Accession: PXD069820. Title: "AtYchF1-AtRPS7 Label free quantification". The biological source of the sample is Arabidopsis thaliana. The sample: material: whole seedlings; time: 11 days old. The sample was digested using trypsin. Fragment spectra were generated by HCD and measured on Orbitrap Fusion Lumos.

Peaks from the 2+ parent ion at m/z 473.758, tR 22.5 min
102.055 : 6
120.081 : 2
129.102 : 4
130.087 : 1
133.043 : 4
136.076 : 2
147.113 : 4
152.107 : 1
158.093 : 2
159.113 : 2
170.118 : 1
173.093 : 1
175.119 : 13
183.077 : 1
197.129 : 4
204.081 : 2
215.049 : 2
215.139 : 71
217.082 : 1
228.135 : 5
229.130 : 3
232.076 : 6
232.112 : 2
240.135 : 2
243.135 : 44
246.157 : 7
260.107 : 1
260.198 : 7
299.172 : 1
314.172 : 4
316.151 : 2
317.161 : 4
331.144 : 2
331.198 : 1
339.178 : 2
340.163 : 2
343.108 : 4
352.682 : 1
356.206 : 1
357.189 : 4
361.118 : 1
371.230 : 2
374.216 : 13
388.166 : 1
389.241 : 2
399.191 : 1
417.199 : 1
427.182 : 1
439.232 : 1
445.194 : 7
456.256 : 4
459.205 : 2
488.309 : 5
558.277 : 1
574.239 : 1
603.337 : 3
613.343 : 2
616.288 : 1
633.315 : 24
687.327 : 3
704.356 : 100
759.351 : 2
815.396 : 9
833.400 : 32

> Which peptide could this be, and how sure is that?
LETDVEIK
Posterior probability: 99%
Also possible: none found

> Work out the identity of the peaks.
Imm-E	102.055
y1-H2O	129.102
y1-NH3	130.087
y1	147.113
a2	215.139
b2	243.135
y2	260.198
TDV internal	316.151
y3-H2O	371.230
y3	389.241
ETDV internal	445.194
b4	459.205
y4	488.309
b5	558.277
y5	603.337
b6	687.327